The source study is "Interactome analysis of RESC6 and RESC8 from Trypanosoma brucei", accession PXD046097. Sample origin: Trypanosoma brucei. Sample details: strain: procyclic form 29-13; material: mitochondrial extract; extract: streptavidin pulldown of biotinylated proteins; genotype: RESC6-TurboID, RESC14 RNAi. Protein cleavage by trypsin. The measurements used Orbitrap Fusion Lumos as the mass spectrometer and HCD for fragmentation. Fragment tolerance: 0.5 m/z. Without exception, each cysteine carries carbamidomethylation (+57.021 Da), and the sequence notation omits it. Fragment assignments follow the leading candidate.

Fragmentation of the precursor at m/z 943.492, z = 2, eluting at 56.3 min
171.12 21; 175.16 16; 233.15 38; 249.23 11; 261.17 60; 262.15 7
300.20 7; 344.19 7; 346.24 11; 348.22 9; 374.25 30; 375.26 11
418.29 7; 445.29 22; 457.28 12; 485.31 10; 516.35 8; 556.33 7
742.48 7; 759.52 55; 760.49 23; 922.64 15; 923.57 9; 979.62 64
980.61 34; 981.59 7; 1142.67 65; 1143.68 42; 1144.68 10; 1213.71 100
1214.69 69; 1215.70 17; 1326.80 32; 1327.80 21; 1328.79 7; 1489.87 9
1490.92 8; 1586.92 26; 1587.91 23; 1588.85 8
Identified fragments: 175.16 [y1+], 759.52 [y7+], 922.64 [y8+], 979.62 [y9+], 1142.67 [y10+], 1213.71 [y11+], 1326.80 [y12+], 1489.87 [y13+], 1586.92 [y14+], 171.12 [b2+], 300.20 [b3+], 445.29 [y4-NH3+], 742.48 [y7-NH3+], 760.49 [y7+ M+1], 923.57 [y8+ M+1], 980.61 [y9+ M+1], 1143.68 [y10+ M+1], 1214.69 [y11+ M+1], 1327.80 [y12+ M+1], 1490.92 [y13+ M+1], 1587.91 [y14+ M+1]
Proposed peptide: AVEPYIAYGYPSLSTVR
Assignment confidence: firm
Modifications: none
Molecular formula: C88H132N20O26
Explained intensity: 71%
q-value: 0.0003